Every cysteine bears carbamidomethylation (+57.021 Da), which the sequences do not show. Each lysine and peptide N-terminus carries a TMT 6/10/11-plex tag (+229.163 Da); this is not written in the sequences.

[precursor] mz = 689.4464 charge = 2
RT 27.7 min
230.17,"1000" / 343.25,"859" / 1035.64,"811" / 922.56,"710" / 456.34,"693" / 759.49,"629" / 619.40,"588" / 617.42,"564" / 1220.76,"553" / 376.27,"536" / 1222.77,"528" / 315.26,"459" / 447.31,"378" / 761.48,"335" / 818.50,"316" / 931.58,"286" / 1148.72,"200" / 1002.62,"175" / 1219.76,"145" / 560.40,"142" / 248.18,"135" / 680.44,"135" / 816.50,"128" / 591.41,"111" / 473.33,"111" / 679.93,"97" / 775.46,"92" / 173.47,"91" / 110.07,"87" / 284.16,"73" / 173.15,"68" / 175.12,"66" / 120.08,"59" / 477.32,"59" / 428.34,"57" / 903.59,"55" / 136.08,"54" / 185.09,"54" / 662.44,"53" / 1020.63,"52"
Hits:
1. ILYAAGLAK [99%]
PTMs: only the fixed ones; Chemical formula: C60[13C]8H114N12[15N]2O15; Mass error: -1.1 ppm; Bond coverage: 7 of 8; From protein: Tyrosine--tRNA ligase (CTHT_0059090, G0SD63); Position in protein: 466-474; Neutral mass: 1376.878 Da
Matched peaks: imm Y (136.08), whole tag (230.17), a_1 (315.26), b_1 (343.25), y_1 (376.27), a_2 (428.34), y_2 (447.31), b_2 (456.34), y_3 (560.40), a_3 (591.41), y_4 (617.42), b_3 (619.40), p-H2O 2+ (680.44), y_6 (759.49), b_5 (761.48), b_6 (818.50), a_7 (903.59), y_7 (922.56), b_7 (931.58), b_8 (1002.62), y_8 (1035.64)

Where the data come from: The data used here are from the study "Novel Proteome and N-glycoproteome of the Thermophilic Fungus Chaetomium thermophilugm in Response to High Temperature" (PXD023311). The analysed material came from Thermochaetoides thermophila. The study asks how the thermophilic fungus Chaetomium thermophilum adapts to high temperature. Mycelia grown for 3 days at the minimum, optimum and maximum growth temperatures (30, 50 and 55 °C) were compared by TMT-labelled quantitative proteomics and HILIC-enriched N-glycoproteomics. Experimental condition: strain: CGMCC 3.17990; material: mycelium; medium: CCM medium; time: 3 days growth; temperature: 30, 50 and 55 °C mixed in one TMT set; fraction: 18. Proteins were proteolysed with trypsin. These are HCD spectra acquired on Q Exactive Plus.